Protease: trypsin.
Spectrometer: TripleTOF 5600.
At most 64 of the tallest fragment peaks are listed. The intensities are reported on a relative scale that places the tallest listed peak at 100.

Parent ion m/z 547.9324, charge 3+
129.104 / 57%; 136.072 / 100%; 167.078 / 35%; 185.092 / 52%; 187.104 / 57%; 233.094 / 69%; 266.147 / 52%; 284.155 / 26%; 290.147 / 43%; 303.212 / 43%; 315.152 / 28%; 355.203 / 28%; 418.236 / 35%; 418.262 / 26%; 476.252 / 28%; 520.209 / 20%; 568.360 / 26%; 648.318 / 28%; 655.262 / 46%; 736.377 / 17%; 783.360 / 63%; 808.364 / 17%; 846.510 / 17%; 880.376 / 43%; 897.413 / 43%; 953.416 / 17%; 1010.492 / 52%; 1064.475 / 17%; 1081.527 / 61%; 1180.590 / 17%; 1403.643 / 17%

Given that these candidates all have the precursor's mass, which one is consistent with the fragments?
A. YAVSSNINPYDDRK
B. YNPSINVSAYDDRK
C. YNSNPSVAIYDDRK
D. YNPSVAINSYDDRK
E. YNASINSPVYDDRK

It's D: YNPSVAINSYDDRK. b and y ion matches: 2 for A, 3 for B, 2 for C, 7 for D and 2 for E.

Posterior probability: 99%
Fragment annotation: 303.212 y2, 418.236 y3, 783.360 y6, 880.376 y7-17, 897.413 y7, 1010.492 y8, 1081.527 y9, 1180.590 y10